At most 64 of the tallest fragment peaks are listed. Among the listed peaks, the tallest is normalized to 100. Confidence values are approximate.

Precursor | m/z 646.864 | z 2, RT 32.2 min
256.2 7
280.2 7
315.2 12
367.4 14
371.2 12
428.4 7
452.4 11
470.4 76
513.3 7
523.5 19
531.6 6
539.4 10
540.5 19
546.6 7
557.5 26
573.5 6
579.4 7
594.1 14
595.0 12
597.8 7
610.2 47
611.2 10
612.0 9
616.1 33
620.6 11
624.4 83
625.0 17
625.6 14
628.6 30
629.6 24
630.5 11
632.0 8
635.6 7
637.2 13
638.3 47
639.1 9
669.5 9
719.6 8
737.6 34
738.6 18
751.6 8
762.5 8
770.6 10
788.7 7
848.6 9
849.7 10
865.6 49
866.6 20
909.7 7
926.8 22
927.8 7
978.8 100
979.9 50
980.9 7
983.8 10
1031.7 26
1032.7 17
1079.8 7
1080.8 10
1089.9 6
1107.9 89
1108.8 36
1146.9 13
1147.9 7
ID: (cam)-KELQITGVGYK
Certainty: 70%
Lower-ranked matches: K(cam)ELQITGVGYK, probability 15%
The fragments leave the site open.
From protein: Large ribosomal subunit protein uL6 (rplF, Q6MSP0)
Neutral mass: 1291.713 Da
Identified fragments, taking the likeliest candidate: 367.4: y3 | 523.5: y5 | 624.4: y6 | 737.6: y7 | 865.6: y8 | 978.8: y9 | 1107.9: y10 | 315.2: b2 | 428.4: b3 | 669.5: b5 | 770.6: b6 | 926.8: b8 | 983.8: b9 | 1146.9: b10 | 719.6: y7-H2O | 848.6: y8-NH3 | 1089.9: y10-H2O | 539.4: b4-NH3 | 909.7: b8-NH3 | 638.3: parent-H2O^2 | 738.6: y7 M+1 | 866.6: y8 M+1 | 927.8: b8 M+1 | 979.9: y9 M+1 | 1108.8: y10 M+1 | 1147.9: b10 M+1

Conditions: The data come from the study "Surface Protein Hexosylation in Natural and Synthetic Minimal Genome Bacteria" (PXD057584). Species in the dataset: Mycoplasmoides genitalium G37 and Mycoplasma mycoides subsp. capri str. GM12. Stationary-phase cells grown in SP4 with maltose, PBS-washed, osmotically lysed, membranes pelleted at 36,000 x g; Rapigest, reduction/alkylation, trypsin/Lys-C digest, C18 cleanup; nanoLC C18 on Orbitrap Velos Pro, top-18 CID DDA. Conditions of this sample: strain: JCVI-Syn3A; material: membrane-enriched cell fraction; genotype: synthetic minimal genome; medium: SP4 medium with 3 mg/mL maltose; time: stationary phase; extract: trypsin/Lys-C digest, C18 cleanup. Digestion of the proteins employed trypsin. Source instrument: LTQ Orbitrap Velos Pro. Expect fragment mass errors of up to 0.5 m/z.